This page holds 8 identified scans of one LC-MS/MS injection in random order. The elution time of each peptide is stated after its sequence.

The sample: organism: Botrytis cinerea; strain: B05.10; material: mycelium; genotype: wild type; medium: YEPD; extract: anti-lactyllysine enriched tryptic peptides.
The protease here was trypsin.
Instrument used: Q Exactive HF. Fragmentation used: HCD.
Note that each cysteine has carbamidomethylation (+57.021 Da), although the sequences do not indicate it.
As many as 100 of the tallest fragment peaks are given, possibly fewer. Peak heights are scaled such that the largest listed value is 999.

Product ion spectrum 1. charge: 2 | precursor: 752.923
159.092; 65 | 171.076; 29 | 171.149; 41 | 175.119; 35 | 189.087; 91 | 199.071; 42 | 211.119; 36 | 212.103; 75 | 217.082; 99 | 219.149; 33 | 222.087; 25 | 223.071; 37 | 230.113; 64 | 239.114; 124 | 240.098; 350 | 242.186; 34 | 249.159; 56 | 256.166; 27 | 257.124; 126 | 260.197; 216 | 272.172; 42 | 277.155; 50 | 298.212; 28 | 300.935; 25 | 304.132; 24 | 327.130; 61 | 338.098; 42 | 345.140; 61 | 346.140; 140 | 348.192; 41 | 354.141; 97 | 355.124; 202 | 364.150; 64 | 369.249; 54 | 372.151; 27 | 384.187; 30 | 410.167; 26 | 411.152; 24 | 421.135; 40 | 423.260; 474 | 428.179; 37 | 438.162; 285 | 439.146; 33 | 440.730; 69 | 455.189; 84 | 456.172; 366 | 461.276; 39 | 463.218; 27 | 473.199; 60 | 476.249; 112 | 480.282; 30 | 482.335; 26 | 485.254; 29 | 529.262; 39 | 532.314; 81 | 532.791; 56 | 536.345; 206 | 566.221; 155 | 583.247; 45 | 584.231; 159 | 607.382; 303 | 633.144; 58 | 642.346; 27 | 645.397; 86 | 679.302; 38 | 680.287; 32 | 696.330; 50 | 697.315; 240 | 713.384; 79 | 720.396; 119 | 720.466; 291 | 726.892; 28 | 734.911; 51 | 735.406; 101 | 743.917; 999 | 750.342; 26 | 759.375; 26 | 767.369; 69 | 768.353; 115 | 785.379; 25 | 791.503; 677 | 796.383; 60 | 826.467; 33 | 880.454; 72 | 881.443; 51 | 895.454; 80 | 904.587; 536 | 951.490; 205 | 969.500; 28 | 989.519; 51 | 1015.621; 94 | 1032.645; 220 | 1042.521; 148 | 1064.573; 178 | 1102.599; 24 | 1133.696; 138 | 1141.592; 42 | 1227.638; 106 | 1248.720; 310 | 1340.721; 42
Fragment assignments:
y2 +LK	260.197
y3 +Y	423.260
y4 +I	536.345
y5 +A	607.382
y6 +L	720.466
y7 +A	791.503
y8 +L	904.587
y9 +Q	1032.645
y10 +T	1133.696
y11 +D	1248.720
b2 +QQ	257.124
b3 +D	372.151
b4 +T	473.199
b7 +QLA	785.379
b9 +LA	969.500
y2-18	242.186
y9-17	1015.621
b2-18	239.114
b2-17	240.098
b3-18	354.141
b3-17	355.124
b4-18	455.189
b4-17	456.172
b5-18	583.247
b5-17	584.231
b6-18	696.330
b6-17	697.315
b7-18	767.369
b7-17	768.353
b8-18	880.454
b8-17	881.443
b9-18	951.490
b10-18	1064.573
b11-18	1227.638
b12-18	1340.721
p-18^2	743.917
internal-DT-28	189.087
internal-DT-18	199.071
internal-TQ-18	212.103
internal-DT	217.082
internal-TQ	230.113
internal-IY-28	249.159
internal-ALA	256.166
internal-IY	277.155
internal-LAL	298.212
internal-QDT-18	327.130
internal-QDT	345.140
internal-AIY	348.192
internal-LALA	369.249
internal-LAIY	461.276
Likeliest peptide: QQDTQLALAIYLK (99%)
Recorded at 54.2 min

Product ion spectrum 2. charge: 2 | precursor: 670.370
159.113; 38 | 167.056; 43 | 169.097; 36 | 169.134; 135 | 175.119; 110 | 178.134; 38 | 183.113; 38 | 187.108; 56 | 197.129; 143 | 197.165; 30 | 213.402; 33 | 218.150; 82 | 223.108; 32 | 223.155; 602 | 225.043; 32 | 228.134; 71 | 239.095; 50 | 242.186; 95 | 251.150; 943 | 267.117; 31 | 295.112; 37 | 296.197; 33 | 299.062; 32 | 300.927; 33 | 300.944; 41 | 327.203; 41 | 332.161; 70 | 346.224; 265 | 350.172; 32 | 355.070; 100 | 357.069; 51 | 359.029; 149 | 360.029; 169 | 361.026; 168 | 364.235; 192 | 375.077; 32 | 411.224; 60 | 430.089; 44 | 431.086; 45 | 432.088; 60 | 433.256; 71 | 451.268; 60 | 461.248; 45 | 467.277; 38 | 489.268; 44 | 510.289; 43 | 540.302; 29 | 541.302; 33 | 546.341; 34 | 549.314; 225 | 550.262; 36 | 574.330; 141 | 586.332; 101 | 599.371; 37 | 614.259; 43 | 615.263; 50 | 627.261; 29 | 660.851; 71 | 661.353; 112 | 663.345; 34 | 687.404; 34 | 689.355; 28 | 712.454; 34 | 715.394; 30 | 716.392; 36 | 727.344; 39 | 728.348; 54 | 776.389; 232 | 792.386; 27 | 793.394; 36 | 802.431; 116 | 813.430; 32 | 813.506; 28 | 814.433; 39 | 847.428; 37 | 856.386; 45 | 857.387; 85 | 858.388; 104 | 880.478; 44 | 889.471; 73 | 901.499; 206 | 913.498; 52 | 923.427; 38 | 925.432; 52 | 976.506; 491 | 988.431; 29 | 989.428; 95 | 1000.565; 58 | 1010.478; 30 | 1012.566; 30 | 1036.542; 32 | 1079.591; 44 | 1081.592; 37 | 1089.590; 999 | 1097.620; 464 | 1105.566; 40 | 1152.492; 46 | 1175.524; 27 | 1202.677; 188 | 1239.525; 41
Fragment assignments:
y1 +R	175.119
y4 +TNA	461.248
y5 +I	574.330
y6 +D	689.355
y7 +S	776.389
y8 +I	889.471
y9 +S	976.506
y10 +I	1089.590
y11 +L	1202.677
b2 +HL	251.150
b3 +I	364.235
b4 +S	451.268
b3-18	346.224
b4-18	433.256
b5-18	546.341
a2	223.155
Likeliest peptide: HLISISDITNAR (99%)
Recorded at 40.2 min

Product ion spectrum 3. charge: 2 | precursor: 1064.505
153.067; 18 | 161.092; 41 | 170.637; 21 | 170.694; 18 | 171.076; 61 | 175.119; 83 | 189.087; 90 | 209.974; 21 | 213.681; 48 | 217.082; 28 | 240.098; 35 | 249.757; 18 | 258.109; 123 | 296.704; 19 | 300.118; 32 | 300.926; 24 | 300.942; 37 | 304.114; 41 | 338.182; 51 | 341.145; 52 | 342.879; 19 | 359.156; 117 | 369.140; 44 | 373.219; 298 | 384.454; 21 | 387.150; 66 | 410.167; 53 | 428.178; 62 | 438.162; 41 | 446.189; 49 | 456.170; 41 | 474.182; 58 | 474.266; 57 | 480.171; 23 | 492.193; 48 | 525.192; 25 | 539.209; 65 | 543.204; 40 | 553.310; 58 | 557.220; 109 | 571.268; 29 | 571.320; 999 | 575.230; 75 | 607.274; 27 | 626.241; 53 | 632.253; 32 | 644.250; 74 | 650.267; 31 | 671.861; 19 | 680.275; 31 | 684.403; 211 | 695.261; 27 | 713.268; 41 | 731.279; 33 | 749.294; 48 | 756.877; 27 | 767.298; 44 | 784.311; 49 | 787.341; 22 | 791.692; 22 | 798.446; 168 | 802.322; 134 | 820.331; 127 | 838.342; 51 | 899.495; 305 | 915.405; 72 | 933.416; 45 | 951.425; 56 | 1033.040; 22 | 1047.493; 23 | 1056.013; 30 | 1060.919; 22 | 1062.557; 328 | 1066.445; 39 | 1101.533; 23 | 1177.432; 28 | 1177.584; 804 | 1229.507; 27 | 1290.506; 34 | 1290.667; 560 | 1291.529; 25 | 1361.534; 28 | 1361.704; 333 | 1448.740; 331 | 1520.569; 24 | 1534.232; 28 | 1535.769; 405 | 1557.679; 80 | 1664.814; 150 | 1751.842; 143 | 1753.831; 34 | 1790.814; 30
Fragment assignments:
y1 +R	175.119
y3 +PT	373.219
y4 +T	474.266
y5 +P	571.320
y6 +L	684.403
y7 +N	798.446
y8 +T	899.495
y9 +Y	1062.557
y10 +D	1177.584
y11 +I	1290.667
y12 +A	1361.704
y13 +S	1448.740
y14 +S	1535.769
y15 +E	1664.814
y16 +S	1751.842
b2 +TS	189.087
b7	680.275
b8 +S	767.298
b9 +A	838.342
b10 +I	951.425
b11 +D	1066.445
b12 +Y	1229.507
b15 +TNL	1557.679
y5-18	553.310
b2-18	171.076
b3-18	258.109
b4-18	359.156
b5-18	446.189
b6-18	575.230
b8-18	749.294
b9-18	820.331
b10-18	933.416
a2	161.092
internal-SE	217.082
internal-SES	304.114
Likeliest peptide: TSSTSESSAIDYTNLPTPTR (99%)
Recorded at 41.5 min

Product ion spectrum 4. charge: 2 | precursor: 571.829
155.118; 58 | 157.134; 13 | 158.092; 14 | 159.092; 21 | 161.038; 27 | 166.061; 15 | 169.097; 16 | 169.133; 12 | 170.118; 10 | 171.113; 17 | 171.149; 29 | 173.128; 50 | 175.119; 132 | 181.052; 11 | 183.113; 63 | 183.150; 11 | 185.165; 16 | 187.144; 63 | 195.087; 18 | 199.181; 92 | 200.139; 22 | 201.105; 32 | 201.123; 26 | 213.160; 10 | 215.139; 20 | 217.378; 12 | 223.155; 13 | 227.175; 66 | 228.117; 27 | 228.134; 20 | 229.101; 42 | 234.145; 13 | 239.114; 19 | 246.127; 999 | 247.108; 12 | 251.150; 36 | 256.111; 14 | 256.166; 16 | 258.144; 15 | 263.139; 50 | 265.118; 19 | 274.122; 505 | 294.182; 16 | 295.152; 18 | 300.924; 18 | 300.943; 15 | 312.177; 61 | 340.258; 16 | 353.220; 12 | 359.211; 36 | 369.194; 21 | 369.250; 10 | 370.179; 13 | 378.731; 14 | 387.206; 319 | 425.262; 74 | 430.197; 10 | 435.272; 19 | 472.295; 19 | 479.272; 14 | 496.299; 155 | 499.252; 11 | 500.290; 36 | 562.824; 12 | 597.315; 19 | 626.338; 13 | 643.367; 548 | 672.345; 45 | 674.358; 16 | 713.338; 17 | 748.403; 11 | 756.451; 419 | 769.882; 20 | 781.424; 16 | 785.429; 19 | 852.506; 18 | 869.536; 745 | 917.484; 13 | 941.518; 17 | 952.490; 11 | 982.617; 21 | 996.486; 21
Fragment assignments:
y1 +R	175.119
y2 +H	312.177
y3 +I	425.262
y4 +A	496.299
y5 +F	643.367
y6 +I	756.451
y6^2	378.731
y7 +L	869.536
y7^2	435.272
y8 +I	982.617
b2 +CI	274.122
b3 +L	387.206
b4 +I	500.290
y1-17	158.092
y2-17	295.152
y4-17	479.272
y5-17	626.338
y7-17	852.506
b2-18	256.111
b3-18	369.194
a2	246.127
a3	359.211
a4	472.295
p-18^2	562.824
internal-IL-28	199.181
internal-IH-28	223.155
internal-IL	227.175
internal-IH	251.150
internal-ILI	340.258
Likeliest peptide: CILIFAIHR (99%)
Recorded at 44.3 min

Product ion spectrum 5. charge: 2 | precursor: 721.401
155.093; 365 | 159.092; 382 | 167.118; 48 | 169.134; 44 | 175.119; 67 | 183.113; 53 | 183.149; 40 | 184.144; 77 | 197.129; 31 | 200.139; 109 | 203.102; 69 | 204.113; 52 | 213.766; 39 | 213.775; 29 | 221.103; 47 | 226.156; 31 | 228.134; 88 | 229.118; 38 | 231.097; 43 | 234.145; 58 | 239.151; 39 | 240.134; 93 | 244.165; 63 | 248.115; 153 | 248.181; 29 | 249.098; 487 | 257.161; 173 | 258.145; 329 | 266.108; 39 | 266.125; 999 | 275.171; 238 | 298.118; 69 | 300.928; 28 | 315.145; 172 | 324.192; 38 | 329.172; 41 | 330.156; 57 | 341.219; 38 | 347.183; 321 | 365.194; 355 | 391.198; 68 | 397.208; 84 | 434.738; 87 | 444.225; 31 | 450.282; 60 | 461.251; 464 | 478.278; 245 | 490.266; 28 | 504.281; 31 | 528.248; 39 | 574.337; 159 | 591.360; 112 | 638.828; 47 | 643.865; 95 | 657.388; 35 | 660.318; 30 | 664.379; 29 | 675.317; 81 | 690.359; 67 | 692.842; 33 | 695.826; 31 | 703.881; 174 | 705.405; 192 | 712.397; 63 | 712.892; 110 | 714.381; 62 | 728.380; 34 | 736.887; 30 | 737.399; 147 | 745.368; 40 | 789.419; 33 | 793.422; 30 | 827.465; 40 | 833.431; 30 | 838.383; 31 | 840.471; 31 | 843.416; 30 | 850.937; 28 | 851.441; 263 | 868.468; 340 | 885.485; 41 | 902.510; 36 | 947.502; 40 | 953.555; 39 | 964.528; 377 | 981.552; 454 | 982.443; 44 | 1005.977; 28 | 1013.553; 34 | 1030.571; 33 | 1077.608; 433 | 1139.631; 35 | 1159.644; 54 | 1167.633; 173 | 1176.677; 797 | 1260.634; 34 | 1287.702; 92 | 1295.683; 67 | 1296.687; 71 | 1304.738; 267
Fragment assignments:
y2 +QK	275.171
y3 +W	461.251
y4 +L	574.337
y5 +Y	737.399
y6 +N	851.441
y7 +L	964.528
y8 +I	1077.608
y9 +V	1176.677
y10 +Q	1304.738
b2 +HQ	266.125
b3 +V	365.194
b4 +I	478.278
b5 +L	591.360
b6 +N	705.405
b7 +Y	868.468
b7^2	434.738
b8 +L	981.552
b9 +W	1167.633
b10 +Q	1295.683
y2-18	257.161
y2-17	258.145
y3-17	444.225
y7-17	947.502
y9-17	1159.644
y10-17	1287.702
b2-18	248.115
b2-17	249.098
b3-18	347.183
a4	450.282
a7	840.471
a8	953.555
a9	1139.631
p-18^2	712.397
p-17^2	712.892
internal-QV-28	200.139
internal-QV	228.134
internal-WQ	315.145
internal-QVI	341.219
internal-LNY	391.198
internal-ILNY	504.281
imm W	159.092
b10 iso1	1296.687
Likeliest peptide: HQVILNYLWQK (99%)
Recorded at 42.5 min

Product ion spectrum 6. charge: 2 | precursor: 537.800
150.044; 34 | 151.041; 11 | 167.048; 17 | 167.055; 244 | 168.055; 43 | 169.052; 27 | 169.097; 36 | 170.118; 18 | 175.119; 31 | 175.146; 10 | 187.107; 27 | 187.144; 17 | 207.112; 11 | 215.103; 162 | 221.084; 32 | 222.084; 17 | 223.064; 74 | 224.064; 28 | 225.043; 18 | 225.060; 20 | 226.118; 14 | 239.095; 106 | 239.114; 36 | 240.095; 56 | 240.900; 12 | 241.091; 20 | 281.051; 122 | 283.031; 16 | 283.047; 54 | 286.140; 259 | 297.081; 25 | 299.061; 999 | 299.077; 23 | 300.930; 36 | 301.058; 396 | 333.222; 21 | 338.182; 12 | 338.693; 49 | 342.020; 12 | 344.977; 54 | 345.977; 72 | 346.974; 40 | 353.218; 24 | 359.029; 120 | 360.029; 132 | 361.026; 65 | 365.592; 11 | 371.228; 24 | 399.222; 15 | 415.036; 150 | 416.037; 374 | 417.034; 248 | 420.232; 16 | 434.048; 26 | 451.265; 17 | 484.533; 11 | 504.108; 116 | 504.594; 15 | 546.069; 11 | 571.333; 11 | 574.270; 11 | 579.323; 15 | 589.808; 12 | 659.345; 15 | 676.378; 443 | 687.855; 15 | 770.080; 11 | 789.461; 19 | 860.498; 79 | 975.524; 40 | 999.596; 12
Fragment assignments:
y1 +R	175.119
y2 +Y	338.182
y3 +I	451.265
y4 +Q	579.323
y5 +P	676.378
y5^2	338.693
y6 +L	789.461
y7 +A	860.498
y8 +D	975.524
b2 +VD	215.103
b3 +A	286.140
b4 +L	399.222
y5-17	659.345
a2	187.107
a4	371.228
Likeliest peptide: VDALPQIYR (99%)
Recorded at 39.8 min

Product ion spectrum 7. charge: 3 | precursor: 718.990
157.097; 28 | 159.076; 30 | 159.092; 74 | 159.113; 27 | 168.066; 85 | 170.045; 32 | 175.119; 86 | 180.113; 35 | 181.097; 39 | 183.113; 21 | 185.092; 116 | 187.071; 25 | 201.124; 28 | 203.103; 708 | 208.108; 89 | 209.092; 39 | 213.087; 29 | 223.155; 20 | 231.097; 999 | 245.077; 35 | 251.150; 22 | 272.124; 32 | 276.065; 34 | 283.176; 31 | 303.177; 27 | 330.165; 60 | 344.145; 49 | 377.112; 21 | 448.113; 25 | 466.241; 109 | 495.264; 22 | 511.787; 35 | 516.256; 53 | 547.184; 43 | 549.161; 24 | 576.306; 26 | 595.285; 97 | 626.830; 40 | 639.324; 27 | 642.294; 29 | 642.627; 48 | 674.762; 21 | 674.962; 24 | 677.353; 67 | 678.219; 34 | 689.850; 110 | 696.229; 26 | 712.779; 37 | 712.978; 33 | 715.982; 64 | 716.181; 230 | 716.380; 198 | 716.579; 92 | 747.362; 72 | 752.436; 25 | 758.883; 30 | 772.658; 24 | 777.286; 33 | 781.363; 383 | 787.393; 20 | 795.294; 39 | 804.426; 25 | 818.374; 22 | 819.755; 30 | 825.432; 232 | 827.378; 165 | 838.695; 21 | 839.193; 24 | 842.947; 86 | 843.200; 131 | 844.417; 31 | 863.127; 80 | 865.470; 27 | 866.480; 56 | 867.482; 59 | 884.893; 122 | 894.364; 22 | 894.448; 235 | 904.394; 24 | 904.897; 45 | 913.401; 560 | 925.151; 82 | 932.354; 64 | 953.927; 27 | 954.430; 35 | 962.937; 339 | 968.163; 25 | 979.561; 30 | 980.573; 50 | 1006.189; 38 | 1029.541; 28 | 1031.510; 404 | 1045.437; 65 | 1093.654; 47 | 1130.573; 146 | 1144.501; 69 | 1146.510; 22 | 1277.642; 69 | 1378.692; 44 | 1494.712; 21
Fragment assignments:
y1 +R	175.119
y2 +Q	303.177
y3 +Y	466.241
y4 +E	595.285
y5 +W	781.363
y6 +I	894.448
y7 +H	1031.510
y7^2	516.256
y8 +V	1130.573
y9 +F	1277.642
y9^2	639.324
y10 +T	1378.692
y10^2	689.850
y11^2 +D	747.362
y12^2 +C	827.378
y13^2 +D	884.893
y14^2 +G	913.401
y15^2 +V	962.937
y15^3	642.294
b2 +TE	231.097
b3 +V	330.165
y12-18^2	818.374
y14-18^2	904.394
y15-18^2	953.927
y15-17^2	954.430
b2-18	213.087
a2	203.103
internal-VG	157.097
internal-HI-28	223.155
internal-HI	251.150
internal-VGD	272.124
internal-DC	276.065
internal-CDT	377.112
internal-GDCD	448.113
imm W	159.092
y15^3 iso1	642.627
y14-18^2 iso1	904.897
Likeliest peptide: TEVGDCDTFVHIWEYQR (99%)
Recorded at 50.6 min

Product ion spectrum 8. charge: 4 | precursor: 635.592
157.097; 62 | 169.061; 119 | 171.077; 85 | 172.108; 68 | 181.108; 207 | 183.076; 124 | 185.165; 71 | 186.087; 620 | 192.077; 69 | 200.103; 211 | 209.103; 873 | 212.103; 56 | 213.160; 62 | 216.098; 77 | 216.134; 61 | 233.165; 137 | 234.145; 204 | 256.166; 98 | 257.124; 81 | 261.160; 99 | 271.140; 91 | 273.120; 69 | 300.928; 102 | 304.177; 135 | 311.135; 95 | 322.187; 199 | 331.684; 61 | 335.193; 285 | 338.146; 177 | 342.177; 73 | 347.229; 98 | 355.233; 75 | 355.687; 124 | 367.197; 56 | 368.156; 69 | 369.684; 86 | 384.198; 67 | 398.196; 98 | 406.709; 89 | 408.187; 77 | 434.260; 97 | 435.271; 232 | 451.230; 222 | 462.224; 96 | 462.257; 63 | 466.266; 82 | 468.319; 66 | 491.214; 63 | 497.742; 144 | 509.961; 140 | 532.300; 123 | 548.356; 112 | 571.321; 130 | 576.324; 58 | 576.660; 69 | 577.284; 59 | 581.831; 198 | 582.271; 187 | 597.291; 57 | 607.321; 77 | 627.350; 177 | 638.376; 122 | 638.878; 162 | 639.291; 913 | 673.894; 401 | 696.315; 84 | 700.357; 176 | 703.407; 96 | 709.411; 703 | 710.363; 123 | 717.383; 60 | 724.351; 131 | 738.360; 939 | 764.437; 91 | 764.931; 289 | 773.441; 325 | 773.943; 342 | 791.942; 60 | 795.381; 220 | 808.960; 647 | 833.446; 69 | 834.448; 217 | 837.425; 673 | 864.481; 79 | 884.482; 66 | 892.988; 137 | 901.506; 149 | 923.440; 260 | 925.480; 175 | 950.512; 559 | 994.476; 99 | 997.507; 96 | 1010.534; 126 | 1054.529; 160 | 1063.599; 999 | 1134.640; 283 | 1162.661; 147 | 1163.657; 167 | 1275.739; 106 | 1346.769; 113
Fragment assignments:
y2 +SK	234.145
y3 +T	335.193
y4 +V	434.260
y5 +H	571.321
y6 +E	700.357
y7 +H	837.425
y8 +L	950.512
y9 +L	1063.599
y9^2	532.300
y10 +V	1162.661
y10^2	581.831
y11 +L	1275.739
y11^2	638.376
y12 +A	1346.769
y12^2	673.894
y13^2 +A	709.411
y14^2 +Q	773.441
y15^2 +A	808.960
y17^2 +GQ	901.506
b2 +AH	209.103
b3 +E	338.146
b4 +L	451.230
b5 +M	582.271
b6 +G	639.291
b7 +V	738.360
b7^2	369.684
b8 +G	795.381
b8^2	398.196
b9 +Q	923.440
b9^2	462.224
b10 +A	994.476
b10^2	497.742
b12^2 +QA	597.291
y2-18	216.134
y14-18^2	764.437
y14-17^2	764.931
y16-17^2	864.481
y17-17^2	892.988
a2	181.108
a7	710.363
internal-GV	157.097
internal-QA-28	172.108
internal-LV-28	185.165
internal-GQ	186.087
internal-QA	200.103
internal-LV	213.160
internal-AAL	256.166
internal-GQA	257.124
internal-AQA	271.140
internal-GVGQ	342.177
internal-AALV	355.233
y11^2 iso1	638.878
y14^2 iso1	773.943
y10 iso1	1163.657
Likeliest peptide: AHELMGVGQAQAALVLLHEHVTSK (99%)
Probably co-isolated: HALIIFDDLSK, charge 2, m/z 636.35; its peaks: b3 322.187, y3 347.229, b4 435.271, y4 462.257, b5 548.356, y5 577.284, y6 724.351, b8 925.480, y10 1134.640
Recorded at 46.6 min